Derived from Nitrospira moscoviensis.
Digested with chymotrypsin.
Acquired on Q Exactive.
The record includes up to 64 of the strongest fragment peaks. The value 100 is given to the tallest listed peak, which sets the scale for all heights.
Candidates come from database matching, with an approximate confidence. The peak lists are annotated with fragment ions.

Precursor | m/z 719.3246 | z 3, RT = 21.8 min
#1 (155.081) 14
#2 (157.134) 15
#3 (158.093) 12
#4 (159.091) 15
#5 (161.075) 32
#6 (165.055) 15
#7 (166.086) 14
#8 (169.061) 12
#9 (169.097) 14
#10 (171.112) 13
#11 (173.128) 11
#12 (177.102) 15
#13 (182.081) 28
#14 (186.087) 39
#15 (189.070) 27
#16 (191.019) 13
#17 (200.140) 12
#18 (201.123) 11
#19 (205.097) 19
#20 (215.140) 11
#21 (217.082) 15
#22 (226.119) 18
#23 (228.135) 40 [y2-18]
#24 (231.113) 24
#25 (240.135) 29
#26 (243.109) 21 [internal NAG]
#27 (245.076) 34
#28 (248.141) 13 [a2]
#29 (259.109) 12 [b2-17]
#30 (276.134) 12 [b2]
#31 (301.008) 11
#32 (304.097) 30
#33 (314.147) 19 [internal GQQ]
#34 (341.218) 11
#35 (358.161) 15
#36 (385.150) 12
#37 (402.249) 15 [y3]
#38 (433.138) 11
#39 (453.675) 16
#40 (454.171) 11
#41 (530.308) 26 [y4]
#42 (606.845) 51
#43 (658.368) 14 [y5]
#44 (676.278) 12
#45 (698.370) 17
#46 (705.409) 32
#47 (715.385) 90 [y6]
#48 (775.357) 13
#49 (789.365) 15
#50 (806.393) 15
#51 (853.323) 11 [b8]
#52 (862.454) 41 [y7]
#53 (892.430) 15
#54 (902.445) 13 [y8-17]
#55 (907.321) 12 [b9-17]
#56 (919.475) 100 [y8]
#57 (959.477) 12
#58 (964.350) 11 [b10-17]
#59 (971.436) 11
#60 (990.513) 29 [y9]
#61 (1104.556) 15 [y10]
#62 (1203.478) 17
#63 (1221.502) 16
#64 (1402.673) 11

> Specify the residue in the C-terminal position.
L/I, leucine or isoleucine.

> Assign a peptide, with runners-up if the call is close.
QFGSM(ox)GDNAGANAGFGQQRNL - 0.99

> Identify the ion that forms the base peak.
That's y8 at m/z 919.475, in other words the last 8 residues (GFGQQRNL), charge 1+.